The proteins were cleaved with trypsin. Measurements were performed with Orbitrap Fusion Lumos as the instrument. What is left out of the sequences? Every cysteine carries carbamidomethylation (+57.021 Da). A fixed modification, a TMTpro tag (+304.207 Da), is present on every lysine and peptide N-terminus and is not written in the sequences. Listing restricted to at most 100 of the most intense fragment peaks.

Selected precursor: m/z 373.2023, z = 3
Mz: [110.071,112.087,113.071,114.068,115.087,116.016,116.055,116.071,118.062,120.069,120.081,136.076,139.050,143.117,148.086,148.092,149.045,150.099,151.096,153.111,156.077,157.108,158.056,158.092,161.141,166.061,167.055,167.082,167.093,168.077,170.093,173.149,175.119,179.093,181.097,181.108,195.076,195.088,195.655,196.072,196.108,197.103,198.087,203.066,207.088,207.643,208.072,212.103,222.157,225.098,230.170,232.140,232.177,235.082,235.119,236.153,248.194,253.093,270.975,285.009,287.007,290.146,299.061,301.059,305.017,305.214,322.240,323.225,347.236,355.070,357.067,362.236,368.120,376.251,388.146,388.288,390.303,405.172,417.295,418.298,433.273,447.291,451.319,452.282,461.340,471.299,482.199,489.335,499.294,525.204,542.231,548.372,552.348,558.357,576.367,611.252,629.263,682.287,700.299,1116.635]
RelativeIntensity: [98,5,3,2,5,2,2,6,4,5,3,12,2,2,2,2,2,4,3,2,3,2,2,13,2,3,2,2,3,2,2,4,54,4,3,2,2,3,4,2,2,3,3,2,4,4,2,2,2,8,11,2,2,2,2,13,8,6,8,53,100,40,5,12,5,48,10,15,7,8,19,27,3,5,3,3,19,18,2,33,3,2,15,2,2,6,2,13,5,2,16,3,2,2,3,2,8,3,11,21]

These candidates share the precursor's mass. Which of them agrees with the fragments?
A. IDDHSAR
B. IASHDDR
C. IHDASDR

B fits best.

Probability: 99%
Peak labels: 110.07 -> H immonium; 112.09 -> R-NH3 immonium; 157.11 -> y1-H2O; 158.09 -> y1-NH3; 175.12 -> y1; 290.15 -> y2; 305.21 -> tag ion; 368.12 -> internal HDD; 388.15 -> y3-NH3; 390.30 -> a1; 405.17 -> y3; 418.30 -> b1; 461.34 -> a2; 489.34 -> b2; 525.20 -> y4-NH3; 542.23 -> y4; 548.37 -> a3; 558.36 -> b3-H2O; 576.37 -> b3; 611.25 -> y5-H2O; 629.26 -> y5; 682.29 -> y6-H2O; 700.30 -> y6